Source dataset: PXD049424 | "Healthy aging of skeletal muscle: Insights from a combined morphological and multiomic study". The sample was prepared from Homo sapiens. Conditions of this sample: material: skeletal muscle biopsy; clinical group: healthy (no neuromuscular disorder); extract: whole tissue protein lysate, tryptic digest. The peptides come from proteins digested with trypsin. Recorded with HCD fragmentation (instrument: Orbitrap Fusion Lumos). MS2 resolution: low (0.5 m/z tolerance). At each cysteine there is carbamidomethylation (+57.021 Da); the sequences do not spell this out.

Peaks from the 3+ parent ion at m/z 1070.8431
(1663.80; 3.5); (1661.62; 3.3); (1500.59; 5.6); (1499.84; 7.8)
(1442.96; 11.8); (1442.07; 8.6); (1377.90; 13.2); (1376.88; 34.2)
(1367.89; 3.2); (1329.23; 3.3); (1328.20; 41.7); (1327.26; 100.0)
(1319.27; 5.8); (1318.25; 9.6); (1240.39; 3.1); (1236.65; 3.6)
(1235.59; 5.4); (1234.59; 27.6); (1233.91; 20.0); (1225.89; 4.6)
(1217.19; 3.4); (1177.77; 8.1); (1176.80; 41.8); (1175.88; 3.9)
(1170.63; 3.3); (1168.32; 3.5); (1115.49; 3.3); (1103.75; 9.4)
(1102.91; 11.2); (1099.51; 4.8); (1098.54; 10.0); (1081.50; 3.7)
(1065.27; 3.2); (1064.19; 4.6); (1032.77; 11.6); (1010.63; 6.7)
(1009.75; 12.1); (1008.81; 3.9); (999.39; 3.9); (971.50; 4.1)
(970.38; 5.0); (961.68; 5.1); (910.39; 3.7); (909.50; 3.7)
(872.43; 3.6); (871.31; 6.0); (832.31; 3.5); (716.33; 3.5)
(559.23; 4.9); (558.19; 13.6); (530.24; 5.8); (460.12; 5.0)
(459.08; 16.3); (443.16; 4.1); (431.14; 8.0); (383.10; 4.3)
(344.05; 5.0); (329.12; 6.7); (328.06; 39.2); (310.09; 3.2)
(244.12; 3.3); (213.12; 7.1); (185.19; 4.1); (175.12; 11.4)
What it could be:
1) DPDMVWDFWSLRPESLHQ(+0.98)VSFLFSDR (55%)
2) another sequence or form (45%)
Marked peaks:
* 175.12 = y1
* 185.19 = a2
* 213.12 = b2
* 310.09 = b3-H2O
* 328.06 = b3
* 431.14 = a4
* 459.08 = b4
* 460.12 = b4 isotope
* 530.24 = a5
* 558.19 = b5
* 559.23 = b5 isotope
* 871.31 = y7
* 872.43 = y7 isotope
* 970.38 = y8
* 1009.75 = y17++
* 1032.77 = y25+++
* 1081.50 = y9-H2O
* 1102.91 = y18++
* 1170.63 = b19++
* 1176.80 = y19++
* 1234.59 = y20++
* 1318.25 = y21-H2O++
* 1327.26 = y21++
* 1376.88 = y22++
* 1442.07 = y23++
* 1499.84 = y24++